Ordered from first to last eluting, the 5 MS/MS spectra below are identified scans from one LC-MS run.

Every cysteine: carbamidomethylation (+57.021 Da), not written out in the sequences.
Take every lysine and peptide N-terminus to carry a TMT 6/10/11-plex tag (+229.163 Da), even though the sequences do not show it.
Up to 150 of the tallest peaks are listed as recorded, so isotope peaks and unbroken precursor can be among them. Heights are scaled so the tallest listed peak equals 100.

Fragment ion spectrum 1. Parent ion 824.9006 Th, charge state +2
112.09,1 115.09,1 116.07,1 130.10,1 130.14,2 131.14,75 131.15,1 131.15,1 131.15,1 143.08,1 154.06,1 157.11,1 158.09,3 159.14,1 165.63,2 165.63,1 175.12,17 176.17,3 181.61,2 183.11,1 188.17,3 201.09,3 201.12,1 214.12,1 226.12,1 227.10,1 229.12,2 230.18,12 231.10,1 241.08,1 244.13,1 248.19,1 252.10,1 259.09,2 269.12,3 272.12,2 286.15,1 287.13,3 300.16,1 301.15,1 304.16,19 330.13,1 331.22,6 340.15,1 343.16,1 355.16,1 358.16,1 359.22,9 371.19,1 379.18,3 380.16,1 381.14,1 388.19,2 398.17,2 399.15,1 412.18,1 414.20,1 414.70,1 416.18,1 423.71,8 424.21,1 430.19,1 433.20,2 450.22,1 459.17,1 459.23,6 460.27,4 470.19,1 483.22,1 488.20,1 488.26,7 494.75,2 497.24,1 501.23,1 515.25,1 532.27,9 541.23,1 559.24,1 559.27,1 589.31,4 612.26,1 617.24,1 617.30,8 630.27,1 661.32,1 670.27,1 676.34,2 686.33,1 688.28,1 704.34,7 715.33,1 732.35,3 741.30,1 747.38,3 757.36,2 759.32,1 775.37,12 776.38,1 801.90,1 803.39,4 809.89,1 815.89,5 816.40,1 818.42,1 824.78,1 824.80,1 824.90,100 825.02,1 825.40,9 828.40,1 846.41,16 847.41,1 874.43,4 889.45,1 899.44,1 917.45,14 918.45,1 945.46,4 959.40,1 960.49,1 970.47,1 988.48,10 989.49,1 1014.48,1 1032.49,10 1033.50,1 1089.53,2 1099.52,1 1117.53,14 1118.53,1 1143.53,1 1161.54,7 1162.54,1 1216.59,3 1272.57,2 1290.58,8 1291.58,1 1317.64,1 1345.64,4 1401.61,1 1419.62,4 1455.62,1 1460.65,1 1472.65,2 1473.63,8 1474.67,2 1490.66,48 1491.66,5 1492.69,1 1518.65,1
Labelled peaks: y1 +R 175.12, y2 +E 304.16, y3 +E 433.20, y4 +V 532.27, y5 +E 661.32, y6 +A 732.35, y7 +A 803.39, y8 +A 874.43, y9 +A 945.46, y10 +S 1032.49, y11 +E 1161.54, y12 +E 1290.58, b1 +E 359.22, b2 +E 488.26, b3 +E 617.30, b4 +S 704.34, b5 +A 775.37, b6 +A 846.41, b7 +A 917.45, b8 +A 988.48, b9 +E 1117.53, b10 +V 1216.59, b11 +E 1345.64, b12 +E 1474.67, y1-H2O 157.11, y1-NH3 158.09, y2-H2O 286.15, y2-NH3 287.13, y3-NH3 416.18, y4-NH3 515.25, y6-NH3 715.33, y6-NH3²⁺ 358.16, y10-H2O 1014.48, y11-H2O 1143.53, y12-H2O 1272.57, b4-H2O 686.33, b5-H2O 757.36, b6-H2O 828.40, b7-H2O 899.44, b8-H2O 970.47, b9-H2O 1099.52, a1 331.22, a2 460.27, a3 589.31, a7 889.45, a8 960.49, a9 1089.53, a11 1317.64, p-H2O²⁺ 815.89, p²⁺ 824.90, int AA-CO 115.09, int AA 143.08, int AE 201.09, int EV-CO 201.12, int AAA 214.12, int EV 229.12, int EE-CO 231.10, int EE-H2O 241.08, int EE 259.09, int AAE 272.12, int AEV 300.16, int SAAA 301.15, int AAAE 343.16, int AAEV 371.19, immonium R-NH3 112.09, reporter 130.14, reporter 131.14, reporter 131.15, reporter 131.15, b5 isotope 776.38, p-H2O²⁺ isotope 816.40, p²⁺ isotope 825.40, b6 isotope 847.41, b7 isotope 918.45, b8 isotope 989.49, y10 isotope 1033.50, b9 isotope 1118.53, y11 isotope 1162.54, y12 isotope 1291.58
Candidate: EEESAAAAEVEER
Est. probability: 99%
Theoretical neutral mass: 1647.7791 Da | Mass error: +4.6 ppm

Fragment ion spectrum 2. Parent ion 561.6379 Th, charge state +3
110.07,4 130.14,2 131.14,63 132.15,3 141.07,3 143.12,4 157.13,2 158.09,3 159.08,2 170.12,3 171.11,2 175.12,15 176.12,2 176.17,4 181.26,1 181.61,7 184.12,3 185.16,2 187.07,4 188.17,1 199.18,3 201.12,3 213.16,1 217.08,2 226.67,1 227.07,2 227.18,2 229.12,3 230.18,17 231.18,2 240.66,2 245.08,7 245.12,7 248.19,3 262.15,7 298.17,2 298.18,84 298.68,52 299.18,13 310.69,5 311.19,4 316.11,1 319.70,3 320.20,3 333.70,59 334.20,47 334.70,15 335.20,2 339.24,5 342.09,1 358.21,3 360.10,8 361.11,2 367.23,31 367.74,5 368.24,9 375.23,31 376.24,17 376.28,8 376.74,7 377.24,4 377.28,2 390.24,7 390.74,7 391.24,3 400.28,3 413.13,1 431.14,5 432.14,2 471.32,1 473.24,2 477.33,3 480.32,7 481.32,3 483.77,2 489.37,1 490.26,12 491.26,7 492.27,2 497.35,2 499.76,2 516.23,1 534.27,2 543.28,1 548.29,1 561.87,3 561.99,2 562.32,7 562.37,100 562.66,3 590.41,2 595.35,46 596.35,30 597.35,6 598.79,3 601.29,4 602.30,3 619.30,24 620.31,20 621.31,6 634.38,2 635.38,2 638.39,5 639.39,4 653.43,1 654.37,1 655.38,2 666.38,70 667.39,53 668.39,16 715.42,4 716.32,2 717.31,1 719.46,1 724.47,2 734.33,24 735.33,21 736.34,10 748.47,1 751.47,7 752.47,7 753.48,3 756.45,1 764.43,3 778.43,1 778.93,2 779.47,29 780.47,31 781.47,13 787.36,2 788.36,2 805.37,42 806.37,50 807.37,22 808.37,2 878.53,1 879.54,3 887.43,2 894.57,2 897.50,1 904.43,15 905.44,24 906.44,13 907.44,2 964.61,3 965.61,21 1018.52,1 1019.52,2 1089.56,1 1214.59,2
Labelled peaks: y1 +R 175.12, y2 +S 262.15, y3 +L 375.23, y4 +D 490.26, y5 +E 619.30, y6 +D 734.33, y7 +A 805.37, y8 +V 904.43, b1 +H 367.23, b1²⁺ 184.12, b2 +L 480.32, b2²⁺ 240.66, b3 +D 595.35, b3²⁺ 298.18, b4 +A 666.38, b4²⁺ 333.70, b5 +L 779.47, b5²⁺ 390.24, b6 +V 878.53, y1-NH3 158.09, y2-NH3 245.12, y3-NH3 358.21, y4-NH3 473.24, y5-H2O 601.29, y6-H2O 716.32, y6-NH3 717.31, y7-H2O 787.36, y7-NH3 788.36, y8-NH3 887.43, a1 339.24, a4 638.39, a5 751.47, int VA-CO 143.12, int DA-CO 159.08, int VA 171.11, int LV-CO 185.16, int DA 187.07, int LS 201.12, int LV 213.16, int DE-CO 217.08, int DE-H2O 227.07, int LD 229.12, int DE 245.08, int ADE 316.11, int DED-H2O 342.09, int DED 360.10, int ADED 431.14, immonium H 110.07, reporter 130.14, reporter 131.14, reporter isotope 132.15, y1 isotope 176.12, b3²⁺ isotope 298.68, b3²⁺ 2nd isotope 299.18, b4²⁺ isotope 334.20, b4²⁺ 2nd isotope 334.70, b4²⁺ 3rd isotope 335.20, int DED isotope 361.11, b1 isotope 368.24, y3 isotope 376.24, y3 2nd isotope 377.24, int ADED isotope 432.14, b2 isotope 481.32, y4 isotope 491.26, y4 2nd isotope 492.27, b3 isotope 596.35, b3 2nd isotope 597.35, y5-H2O isotope 602.30, y5 isotope 620.31, y5 2nd isotope 621.31, b4 isotope 667.39, b4 2nd isotope 668.39, y6 isotope 735.33, y6 2nd isotope 736.34
Candidate: HLDALVADEDLSR
Est. probability: 99%
Theoretical neutral mass: 1681.8838 Da | Mass error: +4.8 ppm

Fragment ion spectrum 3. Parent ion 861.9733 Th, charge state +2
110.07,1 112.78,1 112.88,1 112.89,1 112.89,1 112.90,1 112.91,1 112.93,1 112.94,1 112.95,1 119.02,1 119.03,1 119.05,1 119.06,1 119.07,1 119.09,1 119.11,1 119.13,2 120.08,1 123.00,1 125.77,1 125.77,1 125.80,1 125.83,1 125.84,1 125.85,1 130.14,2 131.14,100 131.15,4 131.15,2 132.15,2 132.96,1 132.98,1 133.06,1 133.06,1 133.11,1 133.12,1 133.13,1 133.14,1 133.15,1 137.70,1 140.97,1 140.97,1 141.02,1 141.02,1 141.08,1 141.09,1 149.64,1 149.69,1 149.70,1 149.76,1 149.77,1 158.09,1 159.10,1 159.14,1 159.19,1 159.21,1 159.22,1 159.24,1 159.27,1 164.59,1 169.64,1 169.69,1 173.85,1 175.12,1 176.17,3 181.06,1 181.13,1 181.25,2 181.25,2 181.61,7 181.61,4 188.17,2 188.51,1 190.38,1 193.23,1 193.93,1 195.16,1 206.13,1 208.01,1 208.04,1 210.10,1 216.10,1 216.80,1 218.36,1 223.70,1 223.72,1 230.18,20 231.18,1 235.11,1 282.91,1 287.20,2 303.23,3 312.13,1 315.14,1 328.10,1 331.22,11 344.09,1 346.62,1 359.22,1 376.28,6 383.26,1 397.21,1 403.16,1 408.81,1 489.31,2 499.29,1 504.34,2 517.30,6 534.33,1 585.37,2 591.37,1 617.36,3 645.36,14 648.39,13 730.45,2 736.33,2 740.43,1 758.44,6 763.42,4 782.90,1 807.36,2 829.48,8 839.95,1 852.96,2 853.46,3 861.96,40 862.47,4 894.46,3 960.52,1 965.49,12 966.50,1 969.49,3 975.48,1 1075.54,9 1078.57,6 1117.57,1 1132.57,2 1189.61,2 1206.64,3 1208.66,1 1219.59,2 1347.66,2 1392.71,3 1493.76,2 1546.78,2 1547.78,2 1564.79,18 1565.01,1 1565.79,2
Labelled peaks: y1 +K 376.28, y2 +Q 504.34, y3 +S 591.37, y4 +G 648.39, y5 +D 763.42, y6 +M 894.46, y7 +A 965.49, y8 +I 1078.57, y9 +Q 1206.64, y10 +W 1392.71, b1 +T 331.22, b2 +W 517.30, b3 +Q 645.36, b4 +I 758.44, b5 +A 829.48, b6 +M 960.52, b7 +D 1075.54, b8 +G 1132.57, b9 +S 1219.59, b10 +Q 1347.66, y9-NH3 1189.61, b2-H2O 499.29, b4-H2O 740.43, a1 303.23, a2 489.31, a3 617.36, a4 730.45, p-H2O²⁺ 852.96, p-NH3²⁺ 853.46, p²⁺ 861.96, int SQ 216.10, int WQ 315.14, reporter 130.14, reporter 131.14, reporter 131.15, reporter 131.15, reporter isotope 132.15, p²⁺ isotope 862.47, y7 isotope 966.50
Candidate: TWQIAMDGSQK
Est. probability: 99%
Theoretical neutral mass: 1721.9176 Da | Mass error: +8.4 ppm

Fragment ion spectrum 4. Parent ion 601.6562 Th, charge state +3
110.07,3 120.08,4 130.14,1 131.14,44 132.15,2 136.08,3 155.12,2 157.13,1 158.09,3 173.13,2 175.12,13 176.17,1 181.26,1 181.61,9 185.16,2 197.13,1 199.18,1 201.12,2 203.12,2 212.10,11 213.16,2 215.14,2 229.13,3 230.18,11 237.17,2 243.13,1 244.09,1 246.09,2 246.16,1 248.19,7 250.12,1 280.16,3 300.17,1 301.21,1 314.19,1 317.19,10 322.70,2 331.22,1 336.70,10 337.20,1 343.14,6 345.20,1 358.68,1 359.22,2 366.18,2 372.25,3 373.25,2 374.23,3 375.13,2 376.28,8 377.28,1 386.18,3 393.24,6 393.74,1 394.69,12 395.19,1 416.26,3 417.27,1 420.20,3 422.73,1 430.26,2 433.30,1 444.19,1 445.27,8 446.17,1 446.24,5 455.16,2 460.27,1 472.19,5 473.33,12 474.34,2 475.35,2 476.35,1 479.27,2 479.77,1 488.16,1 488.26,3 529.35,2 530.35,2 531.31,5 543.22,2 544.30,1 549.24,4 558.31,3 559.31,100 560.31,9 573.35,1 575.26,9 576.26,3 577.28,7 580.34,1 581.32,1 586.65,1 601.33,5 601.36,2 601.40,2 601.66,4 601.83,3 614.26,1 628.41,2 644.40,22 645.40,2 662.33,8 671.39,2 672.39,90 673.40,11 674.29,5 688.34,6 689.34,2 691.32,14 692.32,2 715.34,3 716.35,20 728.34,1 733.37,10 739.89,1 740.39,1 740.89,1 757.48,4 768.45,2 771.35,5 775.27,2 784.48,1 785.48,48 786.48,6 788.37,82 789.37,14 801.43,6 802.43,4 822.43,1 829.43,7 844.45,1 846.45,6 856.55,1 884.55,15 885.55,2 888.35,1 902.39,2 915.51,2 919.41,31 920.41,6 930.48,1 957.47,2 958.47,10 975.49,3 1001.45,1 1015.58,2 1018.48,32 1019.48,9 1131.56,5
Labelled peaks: y1 +R 175.12, y2 +A 246.16, y3 +A 317.19, y4 +E 446.24, y5 +M 577.28, y6 +N 691.32, y7 +P 788.37, y7²⁺ 394.69, y8 +M 919.41, y9 +V 1018.48, y10 +L 1131.56, b5 672.39, b6 +L 785.48, b7 +V 884.55, b8 +M 1015.58, y1-NH3 158.09, y2-NH3 229.13, y3-NH3 300.17, y6-NH3 674.29, y7-NH3 771.35, y7-NH3²⁺ 386.18, y8-NH3 902.39, y9-NH3 1001.45, b6-NH3 768.45, a7 856.55, int LV-CO 185.16, int PN 212.10, int LV 213.16, int NM 246.09, int MPN 343.14, int NME 375.13, int NMEA 446.17, int PNME 472.19, int PNMEA 543.22, int PNMEAA 614.26, reporter 130.14, reporter 131.14, reporter isotope 132.15, y7²⁺ isotope 395.19, b5 isotope 673.40, y6 isotope 692.32, b6 isotope 786.48, y7 isotope 789.37, b7 isotope 885.55, y8 isotope 920.41, y9 isotope 1019.48
Candidate: GSANILVMPNMEAAR
Est. probability: 99%
Theoretical neutral mass: 1801.9382 Da | Mass error: +4.8 ppm

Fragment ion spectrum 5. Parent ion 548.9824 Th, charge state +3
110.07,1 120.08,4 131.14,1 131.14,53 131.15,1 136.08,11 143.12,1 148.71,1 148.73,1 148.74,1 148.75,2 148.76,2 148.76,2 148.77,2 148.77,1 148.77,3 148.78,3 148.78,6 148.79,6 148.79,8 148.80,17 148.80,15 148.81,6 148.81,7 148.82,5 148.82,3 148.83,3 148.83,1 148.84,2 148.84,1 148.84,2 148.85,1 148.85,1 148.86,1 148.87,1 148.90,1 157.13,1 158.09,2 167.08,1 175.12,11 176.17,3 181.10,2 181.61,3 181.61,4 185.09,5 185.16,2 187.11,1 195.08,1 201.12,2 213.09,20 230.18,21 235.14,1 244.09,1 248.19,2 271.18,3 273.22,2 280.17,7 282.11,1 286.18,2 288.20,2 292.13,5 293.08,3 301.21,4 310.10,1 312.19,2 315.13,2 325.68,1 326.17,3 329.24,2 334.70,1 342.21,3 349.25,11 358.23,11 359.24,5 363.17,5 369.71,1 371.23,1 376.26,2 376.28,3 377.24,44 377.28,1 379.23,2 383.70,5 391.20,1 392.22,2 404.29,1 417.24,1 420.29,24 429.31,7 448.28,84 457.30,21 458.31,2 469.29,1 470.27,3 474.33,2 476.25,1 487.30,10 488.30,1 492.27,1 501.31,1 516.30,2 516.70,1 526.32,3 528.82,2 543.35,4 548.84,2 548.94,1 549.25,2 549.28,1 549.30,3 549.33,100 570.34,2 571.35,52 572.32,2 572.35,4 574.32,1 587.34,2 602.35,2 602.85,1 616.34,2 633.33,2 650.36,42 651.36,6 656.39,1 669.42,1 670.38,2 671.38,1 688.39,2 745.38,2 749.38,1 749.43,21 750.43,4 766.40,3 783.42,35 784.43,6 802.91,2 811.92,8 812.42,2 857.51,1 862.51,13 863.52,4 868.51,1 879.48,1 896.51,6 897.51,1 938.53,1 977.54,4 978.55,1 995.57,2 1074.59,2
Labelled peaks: y1 +R 175.12, y2 +I 288.20, y4 +QA 487.30, y5 +Y 650.36, y5²⁺ 325.68, y6 +V 749.43, y7 +L 862.51, y8 +D 977.54, y9 +P 1074.59, b3 +AGV 457.30, b4 +N 571.35, b6 +PD 783.42, b7 +L 896.51, b8 +V 995.57, y1-NH3 158.09, y2-NH3 271.18, y3-NH3 342.21, y4-H2O 469.29, y4-NH3 470.27, y5-NH3 633.33, b6-NH3 766.40, b7-NH3 879.48, a3 429.31, int PDL 326.17, int YQA 363.17, int VYQ 391.20, int YQAI 476.25, immonium Y 136.08, reporter 131.14, reporter 131.14, reporter 131.15, b3 isotope 458.31, y4 isotope 488.30, b4 isotope 572.35, y5 isotope 651.36, y6 isotope 750.43, b6 isotope 784.43, y7 isotope 863.52, b7 isotope 897.51, y8 isotope 978.55
Candidate: AGVNPDLVYQAIR
Est. probability: 99%
Theoretical neutral mass: 1643.9198 Da | Mass error: +3.4 ppm

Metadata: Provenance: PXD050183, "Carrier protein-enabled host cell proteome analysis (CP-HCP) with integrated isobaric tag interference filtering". Organism(s): Escherichia coli. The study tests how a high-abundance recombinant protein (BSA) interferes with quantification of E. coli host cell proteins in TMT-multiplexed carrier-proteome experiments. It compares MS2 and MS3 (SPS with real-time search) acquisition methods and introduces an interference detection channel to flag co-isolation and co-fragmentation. Proteolysis: trypsin. Mass spectrometer: Orbitrap Fusion. Fragmentation method: HCD.